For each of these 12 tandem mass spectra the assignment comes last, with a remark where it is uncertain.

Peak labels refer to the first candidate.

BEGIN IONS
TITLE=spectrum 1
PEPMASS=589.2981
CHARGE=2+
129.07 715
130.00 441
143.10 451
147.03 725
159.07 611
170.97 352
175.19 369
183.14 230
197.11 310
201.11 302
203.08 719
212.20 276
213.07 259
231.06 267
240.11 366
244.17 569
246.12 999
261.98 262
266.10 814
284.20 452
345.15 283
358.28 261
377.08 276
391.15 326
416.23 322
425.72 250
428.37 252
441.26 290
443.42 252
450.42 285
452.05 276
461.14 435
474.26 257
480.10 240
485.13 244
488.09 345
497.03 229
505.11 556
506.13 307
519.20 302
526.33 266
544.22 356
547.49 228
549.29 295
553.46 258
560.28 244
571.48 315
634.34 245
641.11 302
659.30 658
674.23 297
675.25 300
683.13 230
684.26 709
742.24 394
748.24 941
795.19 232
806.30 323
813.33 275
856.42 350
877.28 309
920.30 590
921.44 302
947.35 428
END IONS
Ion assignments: 147.03 [y1]; 246.12 [y2]; 345.15 [y3]; 416.23 [y4]; 544.22 [y5]; 659.30 [y6]; 806.30 [y7]; 920.30 [y8]; 159.07 [b2]; 519.20 [b5]; 129.07 [y1-H2O]; 240.11 [b3-H2O]; 921.44 [y8 isotope]
Best hit: ASVNM[+15.9949]DQAVVK
Certainty: 0.99
Mods: oxidation on M5
Precursor mass error: +0.7 ppm
Matched intensity: 27%
Residues the ladder does not order: A1-S2

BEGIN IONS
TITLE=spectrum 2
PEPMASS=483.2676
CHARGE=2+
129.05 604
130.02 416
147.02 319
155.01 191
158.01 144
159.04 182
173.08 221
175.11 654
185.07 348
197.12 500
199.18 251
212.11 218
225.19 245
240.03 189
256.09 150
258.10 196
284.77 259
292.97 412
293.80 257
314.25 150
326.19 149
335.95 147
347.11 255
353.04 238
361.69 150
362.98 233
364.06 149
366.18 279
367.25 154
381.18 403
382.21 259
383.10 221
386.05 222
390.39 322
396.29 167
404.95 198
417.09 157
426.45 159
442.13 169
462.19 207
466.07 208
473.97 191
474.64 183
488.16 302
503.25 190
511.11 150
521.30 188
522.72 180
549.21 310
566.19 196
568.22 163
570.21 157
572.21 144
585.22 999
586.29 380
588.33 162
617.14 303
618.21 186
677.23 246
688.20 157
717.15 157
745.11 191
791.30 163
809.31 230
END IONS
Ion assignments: 175.11 [y1]; 417.09 [y3]; 488.16 [y4]; 585.22 [y5]; 292.97 [y5 2+]; 225.19 [b2]; 381.18 [b3]; 549.21 [b5]; 677.23 [b6]; 791.30 [b7]; 158.01 [y1-NH3]; 568.22 [y5-NH3]; 197.12 [a2]; 586.29 [y5 isotope]
Best hit: [-17.0265]-QLRPAQNR
Certainty: 0.98
Mods: cyclisation to pyroglutamate on the N-terminus
Precursor mass error: +0.4 ppm
Matched intensity: 32%
Residues the ladder does not order: Q1-L2

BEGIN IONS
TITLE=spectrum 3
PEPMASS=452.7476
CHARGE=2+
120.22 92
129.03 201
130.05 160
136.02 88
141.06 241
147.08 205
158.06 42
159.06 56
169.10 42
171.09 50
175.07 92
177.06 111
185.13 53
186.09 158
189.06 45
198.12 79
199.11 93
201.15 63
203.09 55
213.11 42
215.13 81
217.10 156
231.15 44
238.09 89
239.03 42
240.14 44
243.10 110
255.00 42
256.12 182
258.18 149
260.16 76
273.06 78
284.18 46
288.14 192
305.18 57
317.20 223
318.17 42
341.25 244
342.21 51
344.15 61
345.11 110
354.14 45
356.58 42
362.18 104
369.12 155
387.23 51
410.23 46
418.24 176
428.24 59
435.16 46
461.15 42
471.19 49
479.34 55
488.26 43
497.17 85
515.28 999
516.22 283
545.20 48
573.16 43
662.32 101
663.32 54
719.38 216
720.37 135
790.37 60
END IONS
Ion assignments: 147.08 [y1]; 317.20 [y2]; 418.24 [y3]; 515.28 [y4]; 258.18 [y4 2+]; 662.32 [y5]; 790.37 [y6]; 243.10 [b2]; 129.03 [y1-H2O]; 215.13 [a2]; 362.18 [a3]; 516.22 [y4 isotope]; 663.32 [y5 isotope]
Best hit: NQFPTK[+42.0106]K
Certainty: 0.99
Mods: acetylation on K6
Precursor mass error: -0.9 ppm
Matched intensity: 39%
Residues the ladder does not order: none

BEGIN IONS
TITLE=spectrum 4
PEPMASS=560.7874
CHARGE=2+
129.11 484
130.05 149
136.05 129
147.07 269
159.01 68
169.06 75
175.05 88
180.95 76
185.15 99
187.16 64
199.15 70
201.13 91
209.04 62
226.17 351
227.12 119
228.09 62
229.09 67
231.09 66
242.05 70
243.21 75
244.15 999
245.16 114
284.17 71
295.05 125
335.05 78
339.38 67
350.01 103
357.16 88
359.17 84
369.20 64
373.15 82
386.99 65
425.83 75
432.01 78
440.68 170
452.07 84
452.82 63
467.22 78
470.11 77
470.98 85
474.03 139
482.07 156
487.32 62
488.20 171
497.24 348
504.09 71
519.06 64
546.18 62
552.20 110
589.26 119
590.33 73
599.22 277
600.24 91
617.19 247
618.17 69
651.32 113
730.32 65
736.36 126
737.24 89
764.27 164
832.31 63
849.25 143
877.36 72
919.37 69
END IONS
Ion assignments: 147.07 [y1]; 244.15 [y2]; 373.15 [y3]; 488.20 [y4]; 651.32 [y5]; 764.27 [y6]; 357.16 [b2]; 877.36 [b6]; 129.11 [y1-H2O]; 226.17 [y2-H2O]; 730.32 [b5-H2O]; 136.05 [immonium Y]; 159.01 [immonium W]
Best hit: K[+42.0106]WIYDEPK
Certainty: 0.80
Competing matches: [+42.0106]-KWIYDEPK (prob. 0.20)

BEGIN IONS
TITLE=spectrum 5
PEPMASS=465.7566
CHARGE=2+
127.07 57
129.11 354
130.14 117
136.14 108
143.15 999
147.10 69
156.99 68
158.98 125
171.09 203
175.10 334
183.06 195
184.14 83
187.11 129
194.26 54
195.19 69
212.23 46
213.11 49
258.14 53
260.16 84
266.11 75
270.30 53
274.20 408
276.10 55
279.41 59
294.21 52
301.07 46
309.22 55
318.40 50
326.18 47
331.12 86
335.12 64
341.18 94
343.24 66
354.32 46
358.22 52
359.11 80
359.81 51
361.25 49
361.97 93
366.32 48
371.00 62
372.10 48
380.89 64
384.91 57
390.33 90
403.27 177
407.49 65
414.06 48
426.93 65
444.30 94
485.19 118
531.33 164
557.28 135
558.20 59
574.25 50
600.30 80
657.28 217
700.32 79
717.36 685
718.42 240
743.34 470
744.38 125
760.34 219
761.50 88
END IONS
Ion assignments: 175.10 [y1]; 274.20 [y2]; 574.25 [y5]; 760.34 [y7]; 171.09 [b1]; 270.30 [b2]; 485.19 [b4]; 600.30 [b5]; 657.28 [b6]; 557.28 [y5-NH3]; 743.34 [y7-NH3]; 143.15 [a1]; 331.12 [y3 or y6 2+]; 558.20 [y5-NH3 isotope]; 744.38 [y7-NH3 isotope]; 761.50 [y7 isotope]
Best hit: [+42.0106]-KVSQDGVR
Certainty: 0.75
Competing matches: K[+42.0106]VSQDGVR (prob. 0.25)

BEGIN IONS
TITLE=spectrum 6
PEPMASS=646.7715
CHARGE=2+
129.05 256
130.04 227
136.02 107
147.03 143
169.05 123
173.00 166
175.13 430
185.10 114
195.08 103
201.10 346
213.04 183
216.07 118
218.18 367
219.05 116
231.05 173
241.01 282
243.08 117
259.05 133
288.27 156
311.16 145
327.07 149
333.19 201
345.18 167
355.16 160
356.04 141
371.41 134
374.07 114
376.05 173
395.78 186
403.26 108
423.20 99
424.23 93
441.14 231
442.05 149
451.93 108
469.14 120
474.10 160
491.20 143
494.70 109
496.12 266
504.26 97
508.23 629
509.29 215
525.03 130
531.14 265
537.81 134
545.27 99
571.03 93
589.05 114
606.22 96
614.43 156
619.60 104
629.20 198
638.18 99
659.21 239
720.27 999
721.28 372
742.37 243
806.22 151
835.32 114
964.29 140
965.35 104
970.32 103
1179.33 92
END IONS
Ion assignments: 147.03 [y1]; 218.18 [y2]; 333.19 [y3]; 496.12 [y4]; 659.21 [y5]; 806.22 [y6]; 259.05 [b2]; 374.07 [b3]; 129.05 [y1-H2O]; 201.10 [y2-NH3]; 241.01 [b2-H2O]; 469.14 [b4-H2O]; 231.05 [a2]; 136.02 [immonium Y]
Best hit: EEDIM[+15.9949]YYDAK
Certainty: 0.99
Mods: oxidation on M5
Precursor mass error: +0.5 ppm
Matched intensity: 25%
Residues the ladder does not order: none

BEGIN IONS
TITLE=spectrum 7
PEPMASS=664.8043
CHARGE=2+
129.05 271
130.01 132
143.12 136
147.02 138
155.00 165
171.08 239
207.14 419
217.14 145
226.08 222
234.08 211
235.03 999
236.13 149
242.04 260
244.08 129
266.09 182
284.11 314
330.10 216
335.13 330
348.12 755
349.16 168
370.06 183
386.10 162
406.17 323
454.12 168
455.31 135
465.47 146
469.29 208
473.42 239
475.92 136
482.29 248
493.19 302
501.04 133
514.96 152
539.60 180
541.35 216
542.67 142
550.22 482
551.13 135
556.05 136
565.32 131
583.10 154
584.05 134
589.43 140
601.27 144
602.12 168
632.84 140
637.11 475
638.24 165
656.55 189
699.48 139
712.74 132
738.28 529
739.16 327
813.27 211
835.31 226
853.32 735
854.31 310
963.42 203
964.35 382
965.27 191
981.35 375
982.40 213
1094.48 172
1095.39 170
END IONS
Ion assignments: 147.02 [y1]; 234.08 [y2]; 335.13 [y3]; 406.17 [y4]; 493.19 [y5]; 550.22 [y6]; 637.11 [y7]; 738.28 [y8]; 853.32 [y9]; 981.35 [y10]; 1094.48 [y11]; 235.03 [b2]; 348.12 [b3]; 129.05 [y1-H2O]; 835.31 [y9-H2O]; 963.42 [y10-H2O]; 964.35 [y10-NH3]; 330.10 [b3-H2O]; 207.14 [a2]; 217.14 [y2-NH3 or b2-H2O]; 551.13 [y6 isotope]; 638.24 [y7 isotope]; 739.16 [y8 isotope]; 854.31 [y9 isotope]; 965.27 [y10-NH3 isotope]; 982.40 [y10 isotope]
Best hit: M[+15.9949]SLQDTSGSATSK
Certainty: 0.99
Mods: oxidation on M1
Precursor mass error: +1.1 ppm
Matched intensity: 58%
Residues the ladder does not order: M1-S2

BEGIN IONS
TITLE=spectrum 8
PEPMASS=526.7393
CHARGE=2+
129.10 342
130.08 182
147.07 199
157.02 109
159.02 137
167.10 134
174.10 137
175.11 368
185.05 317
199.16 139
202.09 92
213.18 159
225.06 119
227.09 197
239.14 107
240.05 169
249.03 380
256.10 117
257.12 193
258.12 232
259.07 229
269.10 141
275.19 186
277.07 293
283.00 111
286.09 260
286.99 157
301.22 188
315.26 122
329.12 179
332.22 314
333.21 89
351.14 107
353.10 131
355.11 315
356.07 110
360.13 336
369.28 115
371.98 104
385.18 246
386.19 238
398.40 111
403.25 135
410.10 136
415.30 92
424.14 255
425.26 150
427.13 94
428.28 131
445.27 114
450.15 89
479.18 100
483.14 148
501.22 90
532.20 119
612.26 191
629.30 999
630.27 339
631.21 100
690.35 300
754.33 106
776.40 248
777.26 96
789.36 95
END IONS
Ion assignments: 147.07 [y1]; 275.19 [y2]; 403.25 [y3]; 532.20 [y4]; 629.30 [y5]; 315.26 [y5 2+]; 776.40 [y6]; 277.07 [b2]; 424.14 [b3]; 129.10 [y1-H2O]; 257.12 [y2-H2O]; 385.18 [y3-H2O]; 612.26 [y5-NH3]; 249.03 [a2]; 630.27 [y5 isotope]; 777.26 [y6 isotope]
Best hit: M[+15.9949]EFPEQQK
Certainty: 0.99
Mods: oxidation on M1
Precursor mass error: -0.4 ppm
Matched intensity: 36%
Residues the ladder does not order: M1-E2

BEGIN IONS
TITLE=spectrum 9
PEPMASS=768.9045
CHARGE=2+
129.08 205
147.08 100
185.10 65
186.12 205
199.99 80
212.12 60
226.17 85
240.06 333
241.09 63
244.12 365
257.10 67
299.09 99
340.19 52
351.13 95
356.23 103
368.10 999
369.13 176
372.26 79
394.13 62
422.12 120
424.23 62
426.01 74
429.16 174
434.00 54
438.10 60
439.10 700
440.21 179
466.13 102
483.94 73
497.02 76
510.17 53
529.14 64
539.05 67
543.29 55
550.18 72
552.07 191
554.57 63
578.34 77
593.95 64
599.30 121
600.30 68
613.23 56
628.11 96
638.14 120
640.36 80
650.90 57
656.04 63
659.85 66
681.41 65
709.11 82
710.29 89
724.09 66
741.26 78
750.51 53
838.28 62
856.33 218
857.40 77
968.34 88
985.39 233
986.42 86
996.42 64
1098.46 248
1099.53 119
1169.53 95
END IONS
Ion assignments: 147.08 [y1]; 244.12 [y2]; 372.26 [y3]; 429.16 [y4]; 599.30 [y6]; 856.33 [y8]; 985.39 [y9]; 1098.46 [y10]; 1169.53 [y11]; 240.06 [b2]; 368.10 [b3]; 439.10 [b4]; 552.07 [b5]; 129.08 [y1-H2O]; 710.29 [y7-NH3]; 838.28 [y8-H2O]; 968.34 [y9-NH3]; 640.36 [y12-H2O 2+]; 351.13 [b3-NH3]; 422.12 [b4-NH3]; 212.12 [a2]; 340.19 [a3]; 369.13 [b3 isotope]; 440.21 [b4 isotope]; 857.40 [y8 isotope]; 986.42 [y9 isotope]; 1099.53 [y10 isotope]
Best hit: [-17.0265]-QQQALEEQGLGKPK
Certainty: 0.99
Mods: ammonia loss on the N-terminus
Precursor mass error: +0.0 ppm
Matched intensity: 66%
Residues the ladder does not order: Q1-Q2, E7-Q8, G9-L10

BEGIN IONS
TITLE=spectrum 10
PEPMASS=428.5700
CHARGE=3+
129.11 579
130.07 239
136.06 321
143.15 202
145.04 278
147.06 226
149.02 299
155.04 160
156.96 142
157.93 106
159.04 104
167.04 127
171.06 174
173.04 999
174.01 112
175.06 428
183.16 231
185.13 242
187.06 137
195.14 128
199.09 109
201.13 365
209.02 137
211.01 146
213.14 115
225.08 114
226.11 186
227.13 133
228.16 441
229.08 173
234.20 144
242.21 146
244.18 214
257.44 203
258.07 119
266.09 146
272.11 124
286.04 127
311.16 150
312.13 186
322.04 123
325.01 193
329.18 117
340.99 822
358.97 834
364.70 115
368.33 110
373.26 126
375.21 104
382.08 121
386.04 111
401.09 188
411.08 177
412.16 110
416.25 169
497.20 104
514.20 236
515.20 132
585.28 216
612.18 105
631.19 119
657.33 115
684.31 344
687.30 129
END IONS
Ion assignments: 175.06 [y1]; 373.26 [y3]; 171.06 [b1]; 286.04 [b2]; 401.09 [b3]; 201.13 [b3 2+]; 514.20 [b4]; 258.07 [a2 or b4 2+]; 272.11 [y2 or y5 2+]
Best hit: [+42.0106]-KDDLQVGLTPR
Certainty: 0.80
Competing matches: K[+42.0106]DDLQVGLTPR (prob. 0.10)

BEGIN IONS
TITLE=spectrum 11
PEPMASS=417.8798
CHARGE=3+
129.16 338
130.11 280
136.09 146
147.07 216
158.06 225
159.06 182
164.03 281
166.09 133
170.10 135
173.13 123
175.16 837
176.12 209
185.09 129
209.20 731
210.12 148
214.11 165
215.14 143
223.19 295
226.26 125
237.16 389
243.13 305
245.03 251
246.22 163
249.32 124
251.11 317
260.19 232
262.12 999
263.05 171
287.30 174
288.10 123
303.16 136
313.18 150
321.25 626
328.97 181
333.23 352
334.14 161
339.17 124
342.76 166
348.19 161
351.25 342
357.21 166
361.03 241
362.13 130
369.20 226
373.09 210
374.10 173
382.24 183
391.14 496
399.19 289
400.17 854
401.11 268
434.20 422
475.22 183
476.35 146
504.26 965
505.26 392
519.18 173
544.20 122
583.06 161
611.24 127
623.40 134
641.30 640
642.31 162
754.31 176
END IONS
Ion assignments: 175.16 [y1]; 262.12 [y2]; 391.14 [y3]; 504.26 [y4]; 641.30 [y5]; 321.25 [y5 2+]; 754.31 [y6]; 237.16 [b2]; 351.25 [b3]; 611.24 [b5]; 158.06 [y1-NH3]; 209.20 [a2]; 505.26 [y4 isotope]; 642.31 [y5 isotope]
Best hit: HVNM[+15.9949]LHIESR
Certainty: 0.99
Mods: oxidation on M4
Precursor mass error: -1.1 ppm
Matched intensity: 41%
Residues the ladder does not order: H1-V2

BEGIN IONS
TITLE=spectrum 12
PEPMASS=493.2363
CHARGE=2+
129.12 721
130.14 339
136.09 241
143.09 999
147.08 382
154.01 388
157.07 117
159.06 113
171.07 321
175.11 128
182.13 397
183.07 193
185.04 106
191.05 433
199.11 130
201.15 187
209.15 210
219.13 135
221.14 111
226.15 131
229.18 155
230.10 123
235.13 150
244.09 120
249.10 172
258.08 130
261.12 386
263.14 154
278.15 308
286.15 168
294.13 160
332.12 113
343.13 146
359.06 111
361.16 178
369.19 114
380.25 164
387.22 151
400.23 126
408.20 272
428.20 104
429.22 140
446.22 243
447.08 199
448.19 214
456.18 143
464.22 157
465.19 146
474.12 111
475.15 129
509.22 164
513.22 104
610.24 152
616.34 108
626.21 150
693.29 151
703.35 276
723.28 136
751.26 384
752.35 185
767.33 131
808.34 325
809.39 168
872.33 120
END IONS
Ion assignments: nothing assigned
Best hit: none found

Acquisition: Species of origin: Rattus norvegicus. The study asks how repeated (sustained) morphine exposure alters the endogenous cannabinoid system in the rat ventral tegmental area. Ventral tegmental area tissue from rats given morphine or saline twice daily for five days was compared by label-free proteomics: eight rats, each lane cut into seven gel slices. Note that the instrument was Orbitrap Fusion Lumos. Fragment m/z values are accurate only to about 0.5.